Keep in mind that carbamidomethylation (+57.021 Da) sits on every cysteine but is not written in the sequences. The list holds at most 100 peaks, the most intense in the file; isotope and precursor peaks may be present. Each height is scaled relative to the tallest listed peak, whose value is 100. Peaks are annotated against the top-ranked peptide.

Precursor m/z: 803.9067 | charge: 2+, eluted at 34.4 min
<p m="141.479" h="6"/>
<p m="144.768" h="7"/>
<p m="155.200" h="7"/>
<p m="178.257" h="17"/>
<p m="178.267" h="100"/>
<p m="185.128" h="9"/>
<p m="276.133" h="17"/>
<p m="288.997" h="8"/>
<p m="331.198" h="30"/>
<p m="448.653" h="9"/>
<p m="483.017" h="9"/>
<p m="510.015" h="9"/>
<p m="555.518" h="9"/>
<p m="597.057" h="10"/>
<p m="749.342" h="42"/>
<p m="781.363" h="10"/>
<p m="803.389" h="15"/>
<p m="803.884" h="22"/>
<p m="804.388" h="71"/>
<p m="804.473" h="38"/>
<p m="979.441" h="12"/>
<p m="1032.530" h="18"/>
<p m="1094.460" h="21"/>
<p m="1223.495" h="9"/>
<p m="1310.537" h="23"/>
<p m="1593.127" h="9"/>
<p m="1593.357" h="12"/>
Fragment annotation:
b2: 276.133
y3: 331.198
y11: 1032.530
Assignment: FQEAVGQTGATSVPSK
Confidence: possible, 60%
Runners-up: none of these (possible, 40%)

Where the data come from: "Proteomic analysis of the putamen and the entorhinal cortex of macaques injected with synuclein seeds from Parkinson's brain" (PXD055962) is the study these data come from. Proteins were proteolysed with trypsin. Mass spectrometer: Orbitrap Fusion Lumos. Fragmentation method: HCD.